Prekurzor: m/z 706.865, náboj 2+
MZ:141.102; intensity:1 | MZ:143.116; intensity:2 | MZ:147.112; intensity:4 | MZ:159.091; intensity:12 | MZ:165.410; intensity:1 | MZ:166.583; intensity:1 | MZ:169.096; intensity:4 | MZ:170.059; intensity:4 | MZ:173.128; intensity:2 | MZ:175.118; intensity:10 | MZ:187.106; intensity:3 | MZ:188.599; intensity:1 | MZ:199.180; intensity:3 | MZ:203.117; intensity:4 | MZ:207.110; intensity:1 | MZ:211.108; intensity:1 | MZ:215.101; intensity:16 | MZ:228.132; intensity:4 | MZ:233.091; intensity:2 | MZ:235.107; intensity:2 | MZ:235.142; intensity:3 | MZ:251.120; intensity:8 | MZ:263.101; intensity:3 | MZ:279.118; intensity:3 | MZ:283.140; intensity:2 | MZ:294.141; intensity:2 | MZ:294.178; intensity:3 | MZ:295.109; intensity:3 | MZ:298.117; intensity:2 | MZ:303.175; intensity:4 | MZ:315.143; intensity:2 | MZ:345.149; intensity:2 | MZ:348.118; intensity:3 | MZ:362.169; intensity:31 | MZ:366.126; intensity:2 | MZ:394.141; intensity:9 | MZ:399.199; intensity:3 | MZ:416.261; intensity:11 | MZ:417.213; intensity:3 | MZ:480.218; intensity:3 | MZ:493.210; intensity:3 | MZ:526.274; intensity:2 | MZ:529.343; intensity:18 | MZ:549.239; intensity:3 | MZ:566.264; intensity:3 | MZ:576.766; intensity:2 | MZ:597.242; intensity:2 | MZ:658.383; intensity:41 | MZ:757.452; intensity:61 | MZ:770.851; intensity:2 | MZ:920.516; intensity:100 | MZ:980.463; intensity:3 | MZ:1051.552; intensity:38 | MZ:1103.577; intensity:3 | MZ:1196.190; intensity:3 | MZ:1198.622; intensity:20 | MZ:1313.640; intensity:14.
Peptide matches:
* VDFMYVELIQR (confidence 99%)
Mods: none
Formula: C65H101N15O18S
Monoisotopic mass: 1411.7170 Da
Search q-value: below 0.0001
Protein match: DNA-dependent protein kinase catalytic subunit (PRKDC, P78527)
Location: 381-391
Cleavage: one end was not made by the enzyme
Peak assignments:
175.118  y1 +R
303.175  y2 +Q
416.261  y3 +I
529.343  y4 +L
658.383  y5 +E
757.452  y6 +V
920.516  y7 +Y
1051.552  y8 +M
526.274  y8(2+)
1198.622  y9 +F
1313.640  y10 +D
215.101  b2 +VD
362.169  b3 +F
493.210  b4 +M
187.106  a2
235.107  internal-DF-CO
263.101  internal-DF
295.109  internal-MY
394.141  internal-DFM

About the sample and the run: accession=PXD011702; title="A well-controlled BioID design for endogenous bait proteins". The analysed material came from Homo sapiens. Experimental condition: strain: HCT116; material: cells; treatment: doxorubicin and biotin; dose: doxorubicin 1 µM; biotin 50 µM; time: 24 h; medium: McCoy's 5A with dialyzed FBS; extract: streptavidin enrichment of biotinylated proteins. Cleaved with trypsin. Instrument of acquisition: Q Exactive. Where isotope peaks gave a fragment's charge, it was converted to its singly charged m/z.